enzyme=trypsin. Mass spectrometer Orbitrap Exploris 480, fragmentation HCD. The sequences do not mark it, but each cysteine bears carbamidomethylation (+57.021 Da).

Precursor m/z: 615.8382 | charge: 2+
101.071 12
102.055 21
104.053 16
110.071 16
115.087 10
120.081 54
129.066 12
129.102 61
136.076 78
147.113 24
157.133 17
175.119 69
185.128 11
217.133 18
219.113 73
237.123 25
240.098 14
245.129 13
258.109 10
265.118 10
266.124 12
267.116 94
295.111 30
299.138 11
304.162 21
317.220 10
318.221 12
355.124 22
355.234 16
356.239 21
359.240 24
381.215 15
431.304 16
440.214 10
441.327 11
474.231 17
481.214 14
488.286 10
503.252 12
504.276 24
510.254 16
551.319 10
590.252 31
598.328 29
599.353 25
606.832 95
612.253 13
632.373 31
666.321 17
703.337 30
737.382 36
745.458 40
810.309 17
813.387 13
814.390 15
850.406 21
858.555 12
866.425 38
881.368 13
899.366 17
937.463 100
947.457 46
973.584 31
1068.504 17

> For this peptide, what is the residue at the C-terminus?
Arginine, i.e. R.

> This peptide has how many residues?
The peptide is 10 residues long.

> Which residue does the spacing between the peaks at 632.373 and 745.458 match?
Observed difference: 113.085. Matching residue: leucine or isoleucine (L/I). Residue mass: 113.084.

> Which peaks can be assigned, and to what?
y1 +R at 175.119 | y4 +EVT at 504.276 | y5 +K at 632.373 | y6 +L at 745.458 | y9(2+) +QDI at 551.319 | b2 +EQ at 258.109 | b2-H2O at 240.098 | b3-H2O at 355.124 | a1 at 102.055 | precursor-H2O(2+) at 606.832 | imm Q at 101.071

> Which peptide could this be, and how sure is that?
EQDILKEVTR (confidence 0.99)
Likely also present: HQSQMESAPFLGNDER, charge 3, m/z 615.94; its peaks: b2 at 266.124 | y2 at 304.162 | b4 at 481.214 | y5 at 590.252 | b5 at 612.253 | y6 at 703.337 | y7 at 850.406 | b8 at 899.366 | y8 at 947.457